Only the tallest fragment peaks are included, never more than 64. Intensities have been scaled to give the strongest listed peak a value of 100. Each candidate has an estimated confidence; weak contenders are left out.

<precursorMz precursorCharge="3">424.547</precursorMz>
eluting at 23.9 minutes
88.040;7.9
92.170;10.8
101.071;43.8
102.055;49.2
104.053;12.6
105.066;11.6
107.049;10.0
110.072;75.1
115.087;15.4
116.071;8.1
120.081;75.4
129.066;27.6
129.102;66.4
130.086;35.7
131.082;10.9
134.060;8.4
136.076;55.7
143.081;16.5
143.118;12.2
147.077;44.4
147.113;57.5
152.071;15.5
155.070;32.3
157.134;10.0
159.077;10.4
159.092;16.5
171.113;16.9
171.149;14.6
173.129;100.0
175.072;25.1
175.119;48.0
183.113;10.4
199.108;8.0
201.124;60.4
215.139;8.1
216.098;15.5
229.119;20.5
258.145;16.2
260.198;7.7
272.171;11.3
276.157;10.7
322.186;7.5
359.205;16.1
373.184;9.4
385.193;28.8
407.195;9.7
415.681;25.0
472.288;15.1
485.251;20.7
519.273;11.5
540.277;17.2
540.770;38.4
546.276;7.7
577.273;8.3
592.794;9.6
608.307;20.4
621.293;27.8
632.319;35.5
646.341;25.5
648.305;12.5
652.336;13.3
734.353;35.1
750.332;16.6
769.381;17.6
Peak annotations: 175.119 y1 +R; 272.171 y2 +P; 359.205 y3 +S; 472.288 y4 +L; 632.319 y5 +C[Carbamidomethyl]; 769.381 y6 +H; 385.193 y6 2+; 485.251 y8 2+ +SL; 592.794 y10 2+ +SQ; 175.072 b2 +SS; 540.277 y9-H2O 2+; 540.770 y9-NH3 2+; 147.077 a2; 101.071 imm(Q); 110.072 imm(H)
Candidate: SSQSLHC[Carbamidomethyl]LSPR (almost certain)
Modifications: carbamidomethylation on C7
Molecular formula: C51H86N18O18S
Calculated mass: 1270.6088 Da
Bond coverage: 9 of 10
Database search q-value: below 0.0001
Species: Mus musculus
Neutral mass: 1270.619 Da
Residues the ladder does not order: S4-L5

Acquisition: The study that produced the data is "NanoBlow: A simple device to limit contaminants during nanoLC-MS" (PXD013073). Species: Mus musculus. The sample: material: brain tryptic digest; dose: 100 ng peptide injected. Digested with trypsin. Data were collected with HCD fragmentation on Q Exactive.